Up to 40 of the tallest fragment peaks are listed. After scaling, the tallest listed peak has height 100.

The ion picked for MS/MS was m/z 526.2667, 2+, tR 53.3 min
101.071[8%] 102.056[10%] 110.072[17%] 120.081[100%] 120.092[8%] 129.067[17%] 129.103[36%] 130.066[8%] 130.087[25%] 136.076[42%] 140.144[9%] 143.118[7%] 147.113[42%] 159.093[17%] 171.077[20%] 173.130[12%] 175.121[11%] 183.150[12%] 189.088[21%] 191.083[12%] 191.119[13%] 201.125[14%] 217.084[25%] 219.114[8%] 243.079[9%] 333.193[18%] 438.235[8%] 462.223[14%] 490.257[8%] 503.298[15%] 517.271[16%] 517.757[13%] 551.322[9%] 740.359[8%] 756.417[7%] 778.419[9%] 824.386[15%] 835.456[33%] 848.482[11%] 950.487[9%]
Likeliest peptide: TDGFQGLWK
Probability correct: 99%
Modifications: none
Monoisotopic mass: 1050.5134 Da
Bonds covered: 6 of 8
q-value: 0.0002
Protein: Mitochondrial FAD carrier protein FLX1 (FLX1, P40464)
Location: 177-185
Precursor neutral mass: 1050.519 Da
Order not fixed by the main ion series: F4-Q5, G6-L7
Assignments: 147.113 is y1 | 333.193 is y2 | 503.298 is y4 | 778.419 is y6 | 835.456 is y7 | 950.487 is y8 | 217.084 is b2 | 129.103 is y1-H2O | 130.087 is y1-NH3 | 189.088 is a2 | 517.757 is precursor-NH3++ | 101.071 is imm. Q | 120.081 is imm. F | 159.093 is imm. W

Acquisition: The analysed material came from Saccharomyces cerevisiae. Sample details: material: mitochondria; genotype: fmp40 deletion; method: Orbitrap Exploris 480, DDA positive mode. Proteins were cut into peptides with trypsin. Acquired with HCD fragmentation.